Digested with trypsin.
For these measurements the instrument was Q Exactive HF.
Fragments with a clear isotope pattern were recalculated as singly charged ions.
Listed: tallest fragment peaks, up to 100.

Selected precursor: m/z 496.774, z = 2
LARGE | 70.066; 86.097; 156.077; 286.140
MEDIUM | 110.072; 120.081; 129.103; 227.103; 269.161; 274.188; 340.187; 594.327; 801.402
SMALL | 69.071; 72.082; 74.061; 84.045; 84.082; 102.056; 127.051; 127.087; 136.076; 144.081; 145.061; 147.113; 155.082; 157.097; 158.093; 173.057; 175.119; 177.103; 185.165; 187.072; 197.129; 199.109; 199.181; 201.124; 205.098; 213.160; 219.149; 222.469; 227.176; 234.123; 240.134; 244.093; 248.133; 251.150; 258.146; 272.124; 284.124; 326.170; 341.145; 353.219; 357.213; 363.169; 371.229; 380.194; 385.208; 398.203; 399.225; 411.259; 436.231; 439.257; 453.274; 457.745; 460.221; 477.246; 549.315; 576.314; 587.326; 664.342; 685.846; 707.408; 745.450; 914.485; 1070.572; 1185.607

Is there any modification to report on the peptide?
No.

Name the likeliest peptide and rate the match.
GDIIVPELH
Confidence: 0.99
Other contenders: none

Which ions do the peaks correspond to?
y(1) at 156.08; y(2) at 269.16; y(3) at 398.20; y(4)++ at 248.13; y(5) at 594.33; y(6) at 707.41; b(2) at 173.06; b(3) at 286.14; b(4) at 399.23; y(2)-H2O at 251.15; y(3)-H2O at 380.19; y(4)-H2O at 477.25; y(5)-H2O at 576.31; a(2) at 145.06; a(3) at 258.15; a(4) at 371.23; int IV-CO at 185.17; int VP at 197.13; int PE-CO at 199.11; int II-CO at 199.18; int IV at 213.16; int PE at 227.10; int II at 227.18; int VPE at 326.17; int PEL at 340.19; int IVPE at 439.26; imm(P) at 70.07; imm(V) at 72.08; imm(E-H2O) at 84.05; imm(L/I) at 86.10; imm(E) at 102.06; imm(H) at 110.07

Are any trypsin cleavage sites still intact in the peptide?
Zero.

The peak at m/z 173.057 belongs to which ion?
Identity of m/z 173.057: b(2) - the first 2 residues (GD), charge 1+.